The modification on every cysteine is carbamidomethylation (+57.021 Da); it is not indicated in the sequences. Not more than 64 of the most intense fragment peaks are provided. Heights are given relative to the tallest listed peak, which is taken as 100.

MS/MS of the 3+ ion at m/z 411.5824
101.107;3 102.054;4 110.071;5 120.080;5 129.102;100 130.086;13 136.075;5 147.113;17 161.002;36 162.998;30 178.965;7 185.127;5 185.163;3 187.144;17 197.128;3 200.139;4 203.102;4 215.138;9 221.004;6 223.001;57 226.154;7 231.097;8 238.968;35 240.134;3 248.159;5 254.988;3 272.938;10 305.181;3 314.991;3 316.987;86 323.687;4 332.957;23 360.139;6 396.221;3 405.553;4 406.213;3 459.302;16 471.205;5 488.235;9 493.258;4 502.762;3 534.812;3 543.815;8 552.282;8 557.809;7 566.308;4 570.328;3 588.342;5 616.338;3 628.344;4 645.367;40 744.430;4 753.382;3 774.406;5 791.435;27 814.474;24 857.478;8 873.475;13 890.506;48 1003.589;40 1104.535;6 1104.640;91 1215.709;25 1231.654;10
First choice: KTLVTRTQGTK
Assignment confidence: 99%
Theoretical neutral mass: 1231.7248 Da | Error: +0.4 ppm | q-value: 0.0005 | Protein's organism: Homo sapiens | Observed mass: 1231.725 Da | Order not fixed by the main ion series: T5-Q8
Peak assignments:
y_1+ 147.113
y_2+ 248.159
y_3+ 305.181
y_7+ 791.435
y_7++ 396.221
y_8+ 890.506
y_9+ 1003.589
y_10+ 1104.640
b_10++ 543.815
y_1-H2O+ 129.102
y_1-NH3+ 130.086
y_7-NH3+ 774.406
y_8-NH3+ 873.475
b_10-H2O++ 534.812
a_1+ 101.107

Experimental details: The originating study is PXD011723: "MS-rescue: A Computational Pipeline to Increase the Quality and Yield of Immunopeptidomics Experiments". This one is from Homo sapiens. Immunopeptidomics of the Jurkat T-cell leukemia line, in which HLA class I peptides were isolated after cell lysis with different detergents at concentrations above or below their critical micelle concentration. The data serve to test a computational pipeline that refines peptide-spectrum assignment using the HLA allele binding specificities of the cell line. Sample conditions: strain: Jurkat; material: cells; health: T-cell acute lymphoblastic leukemia; treatment: lysis with Triton X-100; dose: 0.113% (w/v); detergent concentration: high relative to critical micelle concentration; extract: HLA class I immunoprecipitation (W6/32); fraction: pooled odd fractions. Sample preparation did not include digestion with a protease. The spectra were recorded on Orbitrap Fusion Lumos.